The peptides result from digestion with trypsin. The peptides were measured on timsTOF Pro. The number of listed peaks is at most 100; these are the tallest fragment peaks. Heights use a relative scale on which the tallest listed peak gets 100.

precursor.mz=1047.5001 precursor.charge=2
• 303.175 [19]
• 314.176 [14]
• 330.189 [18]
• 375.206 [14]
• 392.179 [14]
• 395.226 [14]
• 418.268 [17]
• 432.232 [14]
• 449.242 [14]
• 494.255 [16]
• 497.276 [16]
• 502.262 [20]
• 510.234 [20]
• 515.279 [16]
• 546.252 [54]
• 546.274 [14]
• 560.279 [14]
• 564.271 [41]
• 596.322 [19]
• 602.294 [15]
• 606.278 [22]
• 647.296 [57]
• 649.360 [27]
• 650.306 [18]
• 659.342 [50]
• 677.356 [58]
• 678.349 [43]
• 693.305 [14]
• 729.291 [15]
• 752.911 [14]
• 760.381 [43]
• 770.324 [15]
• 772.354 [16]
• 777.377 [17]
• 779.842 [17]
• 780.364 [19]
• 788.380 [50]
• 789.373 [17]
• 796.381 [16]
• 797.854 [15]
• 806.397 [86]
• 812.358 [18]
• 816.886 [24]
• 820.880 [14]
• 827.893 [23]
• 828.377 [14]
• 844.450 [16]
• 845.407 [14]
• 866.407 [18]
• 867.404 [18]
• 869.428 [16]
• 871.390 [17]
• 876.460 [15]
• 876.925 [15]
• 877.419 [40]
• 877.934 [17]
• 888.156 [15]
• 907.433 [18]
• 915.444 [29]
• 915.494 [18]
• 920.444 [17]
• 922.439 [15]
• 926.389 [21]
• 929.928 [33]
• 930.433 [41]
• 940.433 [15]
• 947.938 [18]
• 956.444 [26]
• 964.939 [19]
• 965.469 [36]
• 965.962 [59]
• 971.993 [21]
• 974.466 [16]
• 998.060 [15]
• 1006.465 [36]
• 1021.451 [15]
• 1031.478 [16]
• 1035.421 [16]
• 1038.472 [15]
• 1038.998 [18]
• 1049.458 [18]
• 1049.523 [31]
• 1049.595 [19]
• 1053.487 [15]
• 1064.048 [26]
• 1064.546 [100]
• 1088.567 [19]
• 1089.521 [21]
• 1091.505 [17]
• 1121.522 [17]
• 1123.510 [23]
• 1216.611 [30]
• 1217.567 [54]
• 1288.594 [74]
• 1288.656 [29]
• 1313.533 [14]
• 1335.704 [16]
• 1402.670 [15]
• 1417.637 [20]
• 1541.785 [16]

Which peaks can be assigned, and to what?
[(510.234, "y4"), (647.296, "y5 +H"), (760.381, "y6 +L"), (974.466, "y8 +DV"), (1217.567, "y10 +EN"), (1288.594, "y11 +A"), (1417.637, "y12 +E"), (449.242, "b4"), (564.271, "b5 +D"), (677.356, "b6 +L"), (806.397, "b7 +E"), (877.419, "b8 +A"), (1006.465, "b9 +E"), (964.939, "b17++"), (546.252, "b5-H2O"), (659.342, "b6-H2O"), (788.380, "b7-H2O"), (871.390, "b15-NH3++"), (920.444, "b16-H2O++"), (956.444, "b17-NH3++"), (1038.472, "precursor-H2O++"), (1038.998, "precursor-NH3++")]

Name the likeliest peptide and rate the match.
{"SLFTDLEAENDVLHC[Propionamide]VAF": 0.99}

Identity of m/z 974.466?
m/z 974.466 is assigned as y8, that is, the last 8 residues (DVLHCVAF), charge 1+.

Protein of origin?
Alpha-2-macroglobulin (A2M, P01023), residues 72 to 89.